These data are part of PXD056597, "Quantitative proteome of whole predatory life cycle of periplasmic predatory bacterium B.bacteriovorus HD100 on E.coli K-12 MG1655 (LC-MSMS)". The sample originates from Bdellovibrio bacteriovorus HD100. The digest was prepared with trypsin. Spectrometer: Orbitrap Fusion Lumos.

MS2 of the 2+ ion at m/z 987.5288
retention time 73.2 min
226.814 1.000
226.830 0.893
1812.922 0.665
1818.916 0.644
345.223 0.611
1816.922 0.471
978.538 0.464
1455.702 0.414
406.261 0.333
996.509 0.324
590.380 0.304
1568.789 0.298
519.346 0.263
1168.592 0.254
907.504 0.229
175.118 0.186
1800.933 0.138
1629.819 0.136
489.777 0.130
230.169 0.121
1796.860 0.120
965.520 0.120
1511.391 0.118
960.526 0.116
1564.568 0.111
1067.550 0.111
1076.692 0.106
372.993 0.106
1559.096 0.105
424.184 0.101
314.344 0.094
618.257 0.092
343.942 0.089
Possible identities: {"[+304.2071]-TIASETAPYYLDAVR": 0.80, "[+304.2071]-TLASETAPYYLDAVR": 0.20}
Peak labels for the leading candidate: y1 (175.118), y3 (345.223), b1 (406.261), PYY internal (424.184), b2 (519.346), b3 (590.380), b6 (907.504), b7-H2O (960.526), b7 (978.538), y8 (996.509), y9 (1067.550), y10 (1168.592), y13 (1455.702), y14 (1568.789), b12 (1629.819)